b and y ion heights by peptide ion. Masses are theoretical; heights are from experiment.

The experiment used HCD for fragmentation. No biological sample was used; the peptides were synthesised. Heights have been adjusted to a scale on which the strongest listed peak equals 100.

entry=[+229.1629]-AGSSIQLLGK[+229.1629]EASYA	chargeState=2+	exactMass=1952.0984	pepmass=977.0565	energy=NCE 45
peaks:
• 253.12[2%] <y2>
• 301.21[47%] <b1>
• 358.23[35%] <b2>
• 445.26[52%] <b3>
• 532.29[100%] <b4>
• 645.38[45%] <b5>
• 707.45[5%] <b10^2>
• 771.97[4%] <b11^2>
• 773.44[82%] <b6>
• 886.52[25%] <b7>
• 897.49[2%] <y6>
• 954.51[6%] <y7>
• 999.60[8%] <b8>
• 1056.63[4%] <b9>
• 1067.59[2%] <y8>

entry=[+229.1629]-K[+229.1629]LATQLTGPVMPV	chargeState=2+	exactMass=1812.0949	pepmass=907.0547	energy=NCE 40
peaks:
• 215.14[84%] <y2>
• 346.18[9%] <y3>
• 557.37[58%] <b6^2>
• 587.43[29%] <b1>
• 607.90[49%] <b7^2>
• 636.41[100%] <b8^2>
• 684.93[11%] <b9^2>
• 700.51[14%] <b2>
• 734.47[6%] <b10^2>
• 771.55[15%] <b3>
• 872.60[17%] <b4>
• 1000.66[30%] <b5>
• 1113.74[17%] <b6>
• 1214.79[10%] <b7>
• 1271.81[18%] <b8>
• 1368.86[1%] <b9>
• 1467.93[2%] <b10>

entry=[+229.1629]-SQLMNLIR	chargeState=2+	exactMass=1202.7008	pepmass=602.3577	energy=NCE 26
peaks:
• 175.12[100%] <y1>
• 288.20[7%] <y2>
• 317.20[17%] <b1>
• 401.29[4%] <y3>
• 445.26[17%] <b2>
• 515.33[5%] <y4>
• 558.34[32%] <b3>

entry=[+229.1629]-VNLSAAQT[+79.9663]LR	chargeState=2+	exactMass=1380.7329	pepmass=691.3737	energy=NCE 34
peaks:
• 175.12[75%] <y1>
• 288.20[100%] <y2>
• 329.24[49%] <b1>
• 443.28[29%] <b2>
• 556.37[25%] <b3>
• 643.40[46%] <b4>
• 714.43[38%] <b5>
• 785.47[38%] <b6>
• 913.53[21%] <b7>

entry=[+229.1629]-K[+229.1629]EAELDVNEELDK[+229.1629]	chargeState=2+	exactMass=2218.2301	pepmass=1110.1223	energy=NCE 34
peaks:
• 376.28[100%] <y1>
• 491.30[17%] <y2>
• 572.83[3%] <b6^2>
• 587.43[20%] <b1>
• 604.39[16%] <y3>
• 679.39[2%] <b8^2>
• 716.47[18%] <b2>
• 733.43[11%] <y4>
• 743.91[2%] <b9^2>
• 787.51[9%] <b3>
• 808.43[9%] <b10^2>
• 862.47[5%] <y5>
• 916.55[20%] <b4>
• 922.49[9%] <b12^2>
• 976.51[10%] <y6>
• 1029.63[9%] <b5>
• 1075.58[27%] <y7>
• 1144.66[38%] <b6>
• 1190.61[7%] <y8>
• 1243.73[6%] <b7>
• 1303.69[6%] <y9>
• 1357.77[3%] <b8>
• 1486.82[4%] <b9>
• 1503.77[3%] <y11>
• 1615.86[6%] <b10>
• 1632.82[2%] <y12>
• 1843.97[6%] <b12>

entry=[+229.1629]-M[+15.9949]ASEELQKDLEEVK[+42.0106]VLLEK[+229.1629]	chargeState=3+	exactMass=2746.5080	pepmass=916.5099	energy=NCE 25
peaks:
• 376.28[56%] <y1>
• 500.83[6%] <y6^2>
• 505.32[87%] <y2>
• 581.80[4%] <b8^2>
• 618.40[83%] <y3>
• 639.32[9%] <b9^2>
• 695.86[7%] <b10^2>
• 731.49[100%] <y4>
• 760.38[17%] <b11^2>
• 824.90[41%] <b12^2>
• 830.55[56%] <y5>
• 874.43[29%] <b13^2>
• 959.49[56%] <b14^2>
• 1000.66[32%] <y6>
• 1009.02[35%] <b15^2>
• 1065.56[12%] <b16^2>
• 1099.73[11%] <y7>
• 1122.11[3%] <b17^2>
• 1162.60[3%] <b8>
• 1228.77[5%] <y8>
• 1277.62[4%] <b9>
• 1357.81[3%] <y9>
• 1519.75[4%] <b11>
• 1747.86[3%] <b13>

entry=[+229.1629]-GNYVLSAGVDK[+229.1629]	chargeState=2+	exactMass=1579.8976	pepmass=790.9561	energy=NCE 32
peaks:
• 287.19[10%] <b1>
• 376.28[100%] <y1>
• 401.23[20%] <b2>
• 491.30[19%] <y2>
• 564.30[38%] <b3>
• 590.37[5%] <y3>
• 647.39[25%] <y4>
• 663.37[50%] <b4>
• 718.43[19%] <y5>
• 776.45[34%] <b5>
• 805.46[39%] <y6>
• 863.48[17%] <b6>
• 918.55[28%] <y7>
• 934.52[10%] <b7>
• 991.54[7%] <b8>
• 1017.61[8%] <y8>
• 1090.61[5%] <b9>
• 1180.68[4%] <y9>
• 1205.64[18%] <b10>
• 1294.72[2%] <y10>

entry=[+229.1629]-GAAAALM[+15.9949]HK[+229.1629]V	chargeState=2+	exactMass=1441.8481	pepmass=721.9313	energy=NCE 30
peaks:
• 287.19[24%] <b1>
• 358.23[47%] <b2>
• 429.27[61%] <b3>
• 475.34[58%] <y2>
• 500.30[65%] <b4>
• 571.34[71%] <b5>
• 612.40[82%] <y3>
• 663.39[100%] <b9^2>
• 684.42[72%] <b6>
• 759.44[22%] <y4>
• 831.46[25%] <b7>
• 872.52[20%] <y5>
• 943.56[25%] <y6>
• 968.52[11%] <b8>
• 1014.60[13%] <y7>
• 1085.63[10%] <y8>

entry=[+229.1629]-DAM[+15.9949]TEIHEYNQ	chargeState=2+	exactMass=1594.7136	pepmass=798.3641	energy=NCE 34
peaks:
• 147.08[18%] <y1>
• 261.12[23%] <y2>
• 345.20[24%] <b1>
• 416.23[14%] <b2>
• 424.18[7%] <y3>
• 522.26[100%] <b7^2>
• 553.23[2%] <y4>
• 563.27[13%] <b3>
• 586.78[100%] <b8^2>
• 664.32[14%] <b4>
• 668.31[18%] <b9^2>
• 690.28[16%] <y5>
• 725.33[12%] <b10^2>
• 793.36[97%] <b5>
• 803.37[4%] <y6>
• 906.44[93%] <b6>
• 932.41[2%] <y7>
• 1043.50[4%] <b7>
• 1172.55[2%] <b8>

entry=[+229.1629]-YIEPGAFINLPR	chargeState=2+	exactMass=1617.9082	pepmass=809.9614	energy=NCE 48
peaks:
• 175.12[32%] <y1>
• 272.17[42%] <y2>
• 385.26[9%] <y3>
• 393.23[100%] <b1>
• 499.30[6%] <y4>
• 506.32[29%] <b2>
• 612.38[3%] <y5>
• 635.36[40%] <b3>
• 732.41[2%] <b4>
• 759.45[2%] <y6>
• 789.43[19%] <b5>
• 830.49[1%] <y7>
• 860.47[23%] <b6>
• 887.51[2%] <y8>
• 984.56[15%] <y9>
• 1007.54[6%] <b7>
• 1226.69[2%] <y11>

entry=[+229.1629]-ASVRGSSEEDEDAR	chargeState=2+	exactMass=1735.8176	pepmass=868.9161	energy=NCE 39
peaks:
• 175.12[19%] <y1>
• 246.16[100%] <y2>
• 301.21[4%] <b1>
• 361.18[5%] <y3>
• 388.24[3%] <b2>
• 487.31[4%] <b3>
• 490.23[22%] <y4>
• 605.25[5%] <y5>
• 624.31[7%] <b10^2>
• 643.41[5%] <b4>
• 688.83[2%] <b11^2>
• 734.30[4%] <y6>
• 746.34[16%] <b12^2>
• 781.86[6%] <b13^2>
• 1003.54[3%] <b8>
• 1037.40[2%] <y9>
• 1094.42[5%] <y10>
• 1132.58[4%] <b9>
• 1247.61[13%] <b10>
• 1491.68[14%] <b12>